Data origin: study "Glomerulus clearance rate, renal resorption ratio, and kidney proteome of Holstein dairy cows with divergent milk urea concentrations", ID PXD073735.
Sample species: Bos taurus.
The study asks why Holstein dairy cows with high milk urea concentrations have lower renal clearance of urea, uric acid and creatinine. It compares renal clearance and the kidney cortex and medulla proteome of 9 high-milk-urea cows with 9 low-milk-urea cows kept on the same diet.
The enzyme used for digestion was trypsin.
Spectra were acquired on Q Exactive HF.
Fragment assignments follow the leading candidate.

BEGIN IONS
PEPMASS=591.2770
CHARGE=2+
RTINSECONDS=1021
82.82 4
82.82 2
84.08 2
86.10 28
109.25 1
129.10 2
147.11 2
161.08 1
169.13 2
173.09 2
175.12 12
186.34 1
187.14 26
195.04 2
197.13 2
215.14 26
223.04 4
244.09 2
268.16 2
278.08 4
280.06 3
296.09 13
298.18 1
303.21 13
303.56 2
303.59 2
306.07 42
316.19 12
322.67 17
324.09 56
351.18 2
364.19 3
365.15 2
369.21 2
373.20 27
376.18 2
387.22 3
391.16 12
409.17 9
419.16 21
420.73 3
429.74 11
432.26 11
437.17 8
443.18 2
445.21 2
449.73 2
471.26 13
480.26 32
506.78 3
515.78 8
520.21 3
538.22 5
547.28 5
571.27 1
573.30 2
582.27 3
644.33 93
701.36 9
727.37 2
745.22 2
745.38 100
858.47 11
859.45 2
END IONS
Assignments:
175.12  y1 +R
303.21  y2 +K
432.26  y3 +E
547.28  y4 +D
644.33  y5 +P
322.67  y5++
745.38  y6 +T
373.20  y6++
858.47  y7 +I
429.74  y7++
480.26  y8++ +T
515.78  y9++ +A
223.04  b2 +C(+47.98)A
324.09  b3 +T
437.17  b4 +I
538.22  b5 +T
727.37  y6-H2O
364.19  y6-H2O++
420.73  y7-H2O++
471.26  y8-H2O++
506.78  y9-H2O++
306.07  b3-H2O
419.16  b4-H2O
520.21  b5-H2O
195.04  a2
296.09  a3
409.17  a4
582.27  p-H2O++
173.09  internal AT
187.14  internal TI-CO
197.13  internal TI-H2O
215.14  internal TI
298.18  internal TIT-H2O
316.19  internal TIT
387.22  internal ATIT
443.18  internal TPDE
84.08  K-NH3 immonium
86.10  L/I immonium
Call: C(+47.98)ATITPDEKR
Estimated confidence: fairly confident, 90%
Mods: trioxidation on C1; Intensity explained: 90%; Bond coverage: 9 of 9; Source protein: Isocitrate dehydrogenase [NADP] cytoplasmic (IDH1, Q9XSG3); Taxon: Bos taurus; Neutral mass: 1180.539 Da